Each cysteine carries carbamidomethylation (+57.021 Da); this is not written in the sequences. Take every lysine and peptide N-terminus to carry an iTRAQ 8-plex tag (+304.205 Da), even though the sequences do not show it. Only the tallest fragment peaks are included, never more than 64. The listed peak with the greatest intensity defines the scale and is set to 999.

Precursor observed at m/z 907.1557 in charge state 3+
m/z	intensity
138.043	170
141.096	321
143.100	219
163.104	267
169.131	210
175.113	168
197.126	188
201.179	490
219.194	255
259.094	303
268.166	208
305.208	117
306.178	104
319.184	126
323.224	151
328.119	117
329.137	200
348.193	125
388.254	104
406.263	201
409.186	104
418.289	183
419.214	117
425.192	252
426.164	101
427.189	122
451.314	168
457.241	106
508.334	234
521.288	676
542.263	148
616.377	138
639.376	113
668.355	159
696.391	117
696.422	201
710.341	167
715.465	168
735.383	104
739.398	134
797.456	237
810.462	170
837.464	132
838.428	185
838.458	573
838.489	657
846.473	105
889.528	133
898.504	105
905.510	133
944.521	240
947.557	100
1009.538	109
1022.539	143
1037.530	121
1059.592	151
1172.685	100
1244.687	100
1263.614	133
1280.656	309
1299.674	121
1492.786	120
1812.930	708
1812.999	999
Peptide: TN(deam)FAVPSGSNPVAIDFTGMGK, probability 99%
Mass error: +11.2 ppm | Intensity explained: 28% | Bonds covered: 13 of 20 | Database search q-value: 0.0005 | Protein: Beta-galactosidase (Ahy_A08g039298, A0A445BVV8) | Protein positions: 648-668 | Species: Arachis hypogaea | Residues the ladder does not order: P6-S7, G8-N10, P11-D15
Assignments: 268.166 -> internal AVP; 406.263 -> b1; 451.314 -> y1; 508.334 -> y2; 521.288 -> b2; 639.376 -> y3; 668.355 -> b3; 696.391 -> y4; 739.398 -> b4; 797.456 -> y5; 810.462 -> a5; 838.458 -> b5; 944.521 -> y6; 1022.539 -> b7; 1263.614 -> b10-NH3; 1280.656 -> b10

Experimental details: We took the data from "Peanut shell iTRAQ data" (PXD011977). The sample is from Arachis hypogaea. Conditions of this sample: run type: fraction series; material: shell; extract: high-pH reversed-phase peptide fraction; itraq channels: mixed treatment conditions. For digestion, trypsin was used. Instrument | TripleTOF 5600.